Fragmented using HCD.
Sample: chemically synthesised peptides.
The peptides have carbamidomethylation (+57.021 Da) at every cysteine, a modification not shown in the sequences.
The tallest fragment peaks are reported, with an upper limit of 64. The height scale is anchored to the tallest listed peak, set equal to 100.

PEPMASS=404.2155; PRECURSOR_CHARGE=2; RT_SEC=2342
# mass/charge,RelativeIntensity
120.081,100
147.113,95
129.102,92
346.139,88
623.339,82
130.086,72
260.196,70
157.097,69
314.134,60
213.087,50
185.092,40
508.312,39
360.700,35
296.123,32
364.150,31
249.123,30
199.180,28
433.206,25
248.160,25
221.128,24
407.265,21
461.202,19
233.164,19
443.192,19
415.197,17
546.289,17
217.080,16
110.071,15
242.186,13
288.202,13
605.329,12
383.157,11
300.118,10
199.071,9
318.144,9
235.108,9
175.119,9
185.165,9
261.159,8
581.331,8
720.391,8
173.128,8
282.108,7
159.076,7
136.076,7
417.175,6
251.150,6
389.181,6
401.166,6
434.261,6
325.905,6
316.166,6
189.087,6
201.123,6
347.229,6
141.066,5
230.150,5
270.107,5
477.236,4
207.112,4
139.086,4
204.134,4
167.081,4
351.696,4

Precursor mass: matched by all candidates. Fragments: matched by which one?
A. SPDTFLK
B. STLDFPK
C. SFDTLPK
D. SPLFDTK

Answer: A
Totals of matched b and y ions: 10 for A, 4 for B, 4 for C and 6 for D.

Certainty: 99%
Peak labels:
- y1, 147.113
- y2, 260.196
- y3, 407.265
- y4, 508.312
- y5, 623.339
- y6, 720.391
- y6^2, 360.700
- b2, 185.092
- b3, 300.118
- b4, 401.166
- y1-H2O, 129.102
- y1-NH3, 130.086
- y2-H2O, 242.186
- y5-H2O, 605.329
- y6-H2O^2, 351.696
- b2-H2O, 167.081
- b3-H2O, 282.108
- b4-H2O, 383.157
- a2, 157.097
- DT-CO internal, 189.087
- DT-H2O internal, 199.071
- PD internal, 213.087
- DT internal, 217.080
- TF-CO internal, 221.128
- FL-CO internal, 233.164
- TF internal, 249.123
- FL internal, 261.159
- PDT-H2O internal, 296.123
- PDT internal, 314.134
- DTF-H2O internal, 346.139
- DTF internal, 364.150
- PDTF internal, 461.202
- DTFL internal, 477.236
- F immonium, 120.081